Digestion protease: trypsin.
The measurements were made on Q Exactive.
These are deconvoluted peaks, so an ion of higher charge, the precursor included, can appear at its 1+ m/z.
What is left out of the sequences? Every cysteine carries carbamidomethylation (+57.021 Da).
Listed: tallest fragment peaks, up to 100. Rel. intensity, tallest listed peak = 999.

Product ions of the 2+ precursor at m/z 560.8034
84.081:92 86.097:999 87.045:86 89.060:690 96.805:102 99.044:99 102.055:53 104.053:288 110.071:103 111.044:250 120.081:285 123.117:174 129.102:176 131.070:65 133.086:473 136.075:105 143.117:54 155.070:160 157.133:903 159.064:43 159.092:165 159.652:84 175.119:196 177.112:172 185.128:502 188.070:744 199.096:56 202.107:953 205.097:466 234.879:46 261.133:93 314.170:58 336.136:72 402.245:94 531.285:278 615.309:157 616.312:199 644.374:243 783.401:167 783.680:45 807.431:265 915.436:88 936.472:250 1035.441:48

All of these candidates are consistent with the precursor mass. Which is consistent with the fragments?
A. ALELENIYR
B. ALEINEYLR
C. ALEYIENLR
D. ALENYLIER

Candidate C.

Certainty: very strong, 99%
Peak annotations: 86.097 imm L/I; 157.133 a2; 185.128 b2; 531.285 y4; 807.431 y6; 936.472 y7; 644.374 y5; 175.119 y1; 136.075 imm Y; 402.245 y3; 314.170 b3; 102.055 imm E